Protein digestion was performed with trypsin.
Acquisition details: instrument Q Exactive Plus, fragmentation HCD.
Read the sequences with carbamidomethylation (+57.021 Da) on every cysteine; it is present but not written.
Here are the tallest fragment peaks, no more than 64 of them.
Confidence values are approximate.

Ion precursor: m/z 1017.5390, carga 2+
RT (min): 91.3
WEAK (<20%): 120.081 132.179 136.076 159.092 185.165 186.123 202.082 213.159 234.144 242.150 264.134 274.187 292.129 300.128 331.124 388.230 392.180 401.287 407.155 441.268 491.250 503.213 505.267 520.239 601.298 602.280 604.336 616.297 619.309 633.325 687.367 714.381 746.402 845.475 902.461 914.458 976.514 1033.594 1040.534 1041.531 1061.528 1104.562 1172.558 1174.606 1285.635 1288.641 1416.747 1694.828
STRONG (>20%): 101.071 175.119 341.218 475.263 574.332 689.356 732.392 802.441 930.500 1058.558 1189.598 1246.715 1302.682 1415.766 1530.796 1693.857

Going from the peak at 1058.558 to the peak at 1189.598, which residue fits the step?
For a gap of 131.040, the match is methionine (M), with residue mass 131.040.

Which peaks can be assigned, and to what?
immonium Q (101.071), immonium Y (136.076), y1 (175.119), a2 (185.165), int SN (202.082), b2 (213.159), int LQ (242.150), int QY-CO (264.134), y2 (274.187), int QY (292.129), b3 (341.218), y3 (388.230), int YDL (392.180), int QYD (407.155), y4 (475.263), int YDLL (505.267), int LQYD (520.239), y5 (574.332), b5-H2O (601.298), b5-NH3 (602.280), b5 (619.309), y6 (689.356), b6-H2O (714.381), b6 (732.392), y7 (802.441), b7 (845.475), y15-H2O++ (902.461), y8 (930.500), b8 (976.514), y9-NH3 (1041.531), y9 (1058.558), y10 (1189.598), y11 (1302.682), y12 (1415.766), y13 (1530.796), y14 (1693.857)

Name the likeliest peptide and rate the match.
VLQYDLLMQQLDVSNVR
Match probability: 99%
Runners-up: none

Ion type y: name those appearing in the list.
y1, y2, y3, y4, y5, y6, y7, y8, y9, y10, y11, y12, y13 and y14.

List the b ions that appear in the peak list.
b2, b3, b5, b6, b7 and b8.